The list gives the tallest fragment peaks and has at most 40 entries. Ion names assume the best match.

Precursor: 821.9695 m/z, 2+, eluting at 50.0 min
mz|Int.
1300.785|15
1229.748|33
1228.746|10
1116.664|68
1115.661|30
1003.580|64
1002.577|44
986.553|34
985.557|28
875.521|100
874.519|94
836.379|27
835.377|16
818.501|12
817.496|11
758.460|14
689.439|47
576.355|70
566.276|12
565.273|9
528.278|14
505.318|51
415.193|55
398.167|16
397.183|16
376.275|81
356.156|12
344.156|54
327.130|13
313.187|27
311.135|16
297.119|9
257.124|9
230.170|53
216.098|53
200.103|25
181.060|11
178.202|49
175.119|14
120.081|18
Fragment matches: 376.275 -> y1, 505.318 -> y2, 576.355 -> y3, 689.439 -> y4, 817.496 -> y5, 874.519 -> y6, 1002.577 -> y7, 1115.661 -> y8, 1228.746 -> y9, 216.098 -> b2, 344.156 -> b3, 415.193 -> b4, 528.278 -> b5, 985.557 -> y7-NH3, 327.130 -> b3-NH3, 397.183 -> b4-H2O, 398.167 -> b4-NH3, 200.103 -> internal QA, 257.124 -> internal QQ, 313.187 -> internal QAL, 230.170 -> whole tag, 875.521 -> y6 13C, 986.553 -> y7-NH3 13C
Peptide: SQQALLQGQLAEK[+229.1629]
Match confidence: 0.99
Modifications: a TMT 6/10/11-plex tag on K13 | Elemental formula: C68[13C]4H124N19[15N]O23 | Calculated monoisotopic mass: 1641.9253 Da | Precursor error: -0.5 ppm | Bond coverage: 11 of 12 | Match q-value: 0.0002 | Organism: Mus musculus | Measured neutral mass: 1641.924 Da

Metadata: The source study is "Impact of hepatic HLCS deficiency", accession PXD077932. The sample was prepared from Mus musculus. The sample: run type: fraction series; material: liver; genotype: Hlcs floxed; time: 24 h fasted; tmt mix: eGFP-injected control and iCre-injected Hlcs liver knockout; fraction: 18. Digestion protease: trypsin. The spectra come from Orbitrap Fusion Lumos, and fragmentation was by HCD.